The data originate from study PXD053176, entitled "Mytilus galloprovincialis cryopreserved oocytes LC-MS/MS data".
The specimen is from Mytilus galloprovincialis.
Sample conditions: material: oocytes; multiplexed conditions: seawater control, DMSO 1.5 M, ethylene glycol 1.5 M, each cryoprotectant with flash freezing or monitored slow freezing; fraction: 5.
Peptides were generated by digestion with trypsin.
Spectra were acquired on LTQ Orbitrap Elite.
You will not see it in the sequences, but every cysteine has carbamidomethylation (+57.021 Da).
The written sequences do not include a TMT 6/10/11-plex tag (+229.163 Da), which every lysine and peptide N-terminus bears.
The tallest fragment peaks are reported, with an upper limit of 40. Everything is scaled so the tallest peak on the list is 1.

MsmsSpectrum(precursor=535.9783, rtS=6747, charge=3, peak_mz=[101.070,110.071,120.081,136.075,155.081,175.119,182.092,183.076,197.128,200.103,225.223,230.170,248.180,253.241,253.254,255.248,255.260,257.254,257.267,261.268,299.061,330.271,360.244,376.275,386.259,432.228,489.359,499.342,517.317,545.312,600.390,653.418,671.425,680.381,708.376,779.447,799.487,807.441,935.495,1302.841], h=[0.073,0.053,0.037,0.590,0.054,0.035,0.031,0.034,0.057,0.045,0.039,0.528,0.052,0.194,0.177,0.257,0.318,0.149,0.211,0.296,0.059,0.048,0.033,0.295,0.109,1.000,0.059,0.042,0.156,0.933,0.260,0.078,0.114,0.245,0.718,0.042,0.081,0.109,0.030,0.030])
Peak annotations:
376.275 y1 +K
489.359 y2 +I
600.390 y3 +Q(-17.03)
671.425 y4 +A
799.487 y5 +Q
432.228 b2 +SD
545.312 b3 +L
708.376 b4 +Y
807.441 b5 +V
935.495 b6 +Q
653.418 y4-H2O
517.317 a3
680.381 a4
779.447 a5
155.081 internal AQ(-17.03)-CO
183.076 internal AQ(-17.03)
200.103 internal QA
101.070 immonium Q
136.075 immonium Y
230.170 cleaved tag
Best match: SDLYVQAQ(-17.03)IK, probability 0.75